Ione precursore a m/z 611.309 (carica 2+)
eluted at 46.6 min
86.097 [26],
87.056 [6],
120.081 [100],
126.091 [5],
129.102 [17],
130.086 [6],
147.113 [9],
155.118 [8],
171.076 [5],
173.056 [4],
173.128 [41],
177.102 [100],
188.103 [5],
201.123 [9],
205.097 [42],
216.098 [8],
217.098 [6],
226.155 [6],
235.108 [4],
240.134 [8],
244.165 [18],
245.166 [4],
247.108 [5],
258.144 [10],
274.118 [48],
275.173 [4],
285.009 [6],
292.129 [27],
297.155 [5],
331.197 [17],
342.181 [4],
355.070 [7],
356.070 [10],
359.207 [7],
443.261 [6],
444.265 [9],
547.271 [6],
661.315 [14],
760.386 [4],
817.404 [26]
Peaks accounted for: immonium L/I 86.097; immonium N 87.056; immonium F 120.081; y1-H2O 129.102; y1-NH3 130.086; y1 147.113; SL-CO internal 173.128; a2 177.102; NT-CO internal 188.103; SL internal 201.123; b2 205.097; NT internal 216.098; FS-H2O internal 217.098; y2-H2O 226.155; FS internal 235.108; SLG-H2O internal 240.134; y2 244.165; SLG internal 258.144; b3-H2O 274.118; b3 292.129; y3 331.197; y5 547.271; y6 661.315; y7 760.386; y8 817.404
Top candidate: GFSLGVNTDSPK (prob. 99%)
Chemical formula: C53H84N14O19; Calculated monoisotopic mass: 1220.6037 Da; Explained intensity: 86%; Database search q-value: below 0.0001; Protein match: Iron-sulfur cluster biosynthesis family protein (BG04_5000, A0A0B6ACB4); Location: 40-51; Protein's organism: Priestia megaterium; Observed mass: 1220.603 Da; Stretches of unproven order: G1-F2, T8-D9

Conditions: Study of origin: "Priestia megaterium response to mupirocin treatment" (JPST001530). The sample was obtained from Priestia megaterium NBRC 15308 = ATCC 14581. The proteins underwent trypsin digestion. Measurements were performed with Q Exactive as the instrument.